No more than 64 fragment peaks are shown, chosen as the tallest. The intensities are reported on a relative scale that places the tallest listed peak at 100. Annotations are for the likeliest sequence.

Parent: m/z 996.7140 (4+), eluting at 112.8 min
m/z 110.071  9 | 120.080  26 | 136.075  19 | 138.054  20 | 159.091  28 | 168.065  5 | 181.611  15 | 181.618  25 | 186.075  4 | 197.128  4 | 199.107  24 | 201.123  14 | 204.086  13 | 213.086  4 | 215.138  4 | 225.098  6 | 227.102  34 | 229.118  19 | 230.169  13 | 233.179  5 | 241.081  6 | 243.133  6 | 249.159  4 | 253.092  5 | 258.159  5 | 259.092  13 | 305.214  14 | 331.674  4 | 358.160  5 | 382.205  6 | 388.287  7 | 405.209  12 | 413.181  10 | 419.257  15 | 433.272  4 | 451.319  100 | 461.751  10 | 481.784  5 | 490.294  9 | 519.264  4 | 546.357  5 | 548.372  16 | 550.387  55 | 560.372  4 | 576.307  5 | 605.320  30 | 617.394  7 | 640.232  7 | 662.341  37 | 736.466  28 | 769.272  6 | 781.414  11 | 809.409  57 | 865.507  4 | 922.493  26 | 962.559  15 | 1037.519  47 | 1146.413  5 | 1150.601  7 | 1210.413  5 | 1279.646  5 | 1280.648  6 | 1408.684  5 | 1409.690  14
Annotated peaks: 110.071 = imm(H), 120.080 = imm(F), 136.075 = imm(Y), 159.091 = imm(W), 199.107 = int(EP-CO), 201.123 = int(ID-CO), 215.138 = int(LE-CO), 225.098 = int(SH), 227.102 = int(EP), 229.118 = int(ID), 241.081 = int(EE-H2O), 243.133 = int(LE), 253.092 = int(HD), 259.092 = int(EE), 305.214 = tag ion, 358.160 = int(DLE), 413.181 = int(PEW), 419.257 = b1, 451.319 = y1, 481.784 = y5++, 490.294 = b2, 550.387 = y2, 605.320 = b3, 662.341 = b4, 736.466 = y3, 781.414 = a5, 809.409 = b5, 865.507 = y4, 922.493 = b6, 962.559 = y5, 1037.519 = b7, 1150.601 = b8, 1279.646 = b9, 1280.648 = b9 13C, 1408.684 = b10
Best hit: (tmtpro)-NADGFIDLEEYIGDM(ox)YSHDGNTDEPEWVK(tmtpro)
P(correct): 0.99
PTMs: a TMTpro tag on the N-terminus, oxidation on M15 and a TMTpro tag on K29
Monoisotopic mass: 3982.8340 Da
Precursor error: -1.8 ppm
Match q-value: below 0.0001
From protein: Calumenin (CALU, O43852)
Precursor neutral mass: 3982.827 Da

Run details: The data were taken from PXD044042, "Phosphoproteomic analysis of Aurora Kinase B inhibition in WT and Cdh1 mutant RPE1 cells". The origin of the sample is Homo sapiens. Conditions of this sample: strain: RPE1; material: cells; tmt mix: wild type and Cdh1 mutant, barasertib and untreated. Digestion enzyme: trypsin. Spectra were recorded on Orbitrap Eclipse using HCD fragmentation.